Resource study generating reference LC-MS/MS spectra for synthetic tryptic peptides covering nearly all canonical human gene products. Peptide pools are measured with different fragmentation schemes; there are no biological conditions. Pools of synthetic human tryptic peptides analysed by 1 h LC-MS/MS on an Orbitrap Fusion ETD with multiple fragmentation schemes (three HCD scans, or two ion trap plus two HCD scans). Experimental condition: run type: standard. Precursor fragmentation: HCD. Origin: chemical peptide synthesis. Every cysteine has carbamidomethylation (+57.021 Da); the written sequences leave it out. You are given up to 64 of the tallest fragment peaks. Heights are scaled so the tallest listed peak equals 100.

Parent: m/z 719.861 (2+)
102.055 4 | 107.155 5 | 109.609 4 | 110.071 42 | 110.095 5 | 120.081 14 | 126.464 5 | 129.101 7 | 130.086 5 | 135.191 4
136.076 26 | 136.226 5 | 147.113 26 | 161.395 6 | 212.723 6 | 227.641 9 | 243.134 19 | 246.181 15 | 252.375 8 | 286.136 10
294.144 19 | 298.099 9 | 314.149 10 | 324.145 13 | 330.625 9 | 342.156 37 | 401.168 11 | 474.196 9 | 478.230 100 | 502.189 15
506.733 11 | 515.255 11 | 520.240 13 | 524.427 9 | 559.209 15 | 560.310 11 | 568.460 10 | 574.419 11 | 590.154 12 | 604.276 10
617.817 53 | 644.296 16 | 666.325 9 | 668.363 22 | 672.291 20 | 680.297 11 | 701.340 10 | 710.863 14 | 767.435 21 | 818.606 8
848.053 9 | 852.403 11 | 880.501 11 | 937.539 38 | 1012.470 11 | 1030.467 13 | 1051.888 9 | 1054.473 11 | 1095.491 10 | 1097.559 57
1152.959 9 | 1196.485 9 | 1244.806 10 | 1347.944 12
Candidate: FGHCGIVGTTYVK (prob. 0.99)
Modifications: only the fixed ones | Calculated mass: 1437.7075 Da | Share of listed intensity explained: 52% | Cleavages seen: 9 of 12
Identified fragments:
110.071 → immonium H
120.081 → immonium F
129.101 → y1-H2O
130.086 → y1-NH3
136.076 → immonium Y
147.113 → y1
246.181 → y2
298.099 → int HC
324.145 → b3-H2O
342.156 → b3
474.196 → a4
502.189 → b4
506.733 → b10-H2O 2+
559.209 → b5
617.817 → y11 2+
644.296 → a6
668.363 → y6
672.291 → b6
710.863 → prec-H2O 2+
767.435 → y7
937.539 → y9
1012.470 → b10-H2O
1030.467 → b10
1097.559 → y10